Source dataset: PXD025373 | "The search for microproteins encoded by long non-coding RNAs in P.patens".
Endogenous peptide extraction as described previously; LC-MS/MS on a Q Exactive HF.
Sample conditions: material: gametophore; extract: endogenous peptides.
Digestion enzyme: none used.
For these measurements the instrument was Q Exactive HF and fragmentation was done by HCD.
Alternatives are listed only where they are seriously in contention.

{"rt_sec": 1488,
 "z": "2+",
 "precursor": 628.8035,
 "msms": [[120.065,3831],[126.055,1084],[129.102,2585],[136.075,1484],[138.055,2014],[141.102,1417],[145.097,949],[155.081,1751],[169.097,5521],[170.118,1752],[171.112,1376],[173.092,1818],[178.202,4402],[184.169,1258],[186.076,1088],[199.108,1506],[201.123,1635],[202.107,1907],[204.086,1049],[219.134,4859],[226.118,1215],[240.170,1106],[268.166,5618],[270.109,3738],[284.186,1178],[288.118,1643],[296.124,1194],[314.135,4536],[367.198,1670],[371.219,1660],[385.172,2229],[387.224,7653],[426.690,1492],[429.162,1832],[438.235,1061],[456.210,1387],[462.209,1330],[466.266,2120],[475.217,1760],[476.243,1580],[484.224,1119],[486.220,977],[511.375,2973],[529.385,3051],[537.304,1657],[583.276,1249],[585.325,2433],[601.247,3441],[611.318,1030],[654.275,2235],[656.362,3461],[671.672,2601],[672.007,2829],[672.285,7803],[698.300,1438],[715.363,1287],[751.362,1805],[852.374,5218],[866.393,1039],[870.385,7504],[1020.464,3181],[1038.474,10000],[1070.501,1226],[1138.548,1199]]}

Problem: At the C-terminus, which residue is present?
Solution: T = threonine.

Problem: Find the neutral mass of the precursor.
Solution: The value is 1255.592 Da, the product of (m/z − 1.00728) and 2.

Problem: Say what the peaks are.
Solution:
120.065  y1
141.102  int(AP-CO)
145.097  a2
155.081  b2-H2O
169.097  int(AP)
171.112  int(AV)
173.092  b2
199.108  int(PT)
201.123  y2-H2O
219.134  y2
268.166  int(PAV)
270.109  b3-H2O
288.118  b3
296.124  int(TDP-H2O)
314.135  int(TDP)
367.198  int(APTP)
385.172  b4
387.224  y4
429.162  int(DPTD)
466.266  int(PTPAV)
486.220  b5
583.276  int(PTDAPT)
585.325  y6
601.247  b6
654.275  b7-H2O
656.362  y7
672.285  b7
852.374  b9-H2O
870.385  b9
1020.464  b11-H2O
1038.474  b11

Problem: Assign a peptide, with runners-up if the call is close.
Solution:
1. ATDPTDAPTPAVT [secure, 99%]

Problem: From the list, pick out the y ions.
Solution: y1, y2, y4, y6 and y7.

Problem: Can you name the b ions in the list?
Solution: b2, b3, b4, b5, b6, b7, b9 and b11.

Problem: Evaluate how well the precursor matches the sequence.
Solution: theoretical_mz=628.8039; error=-0.6 ppm.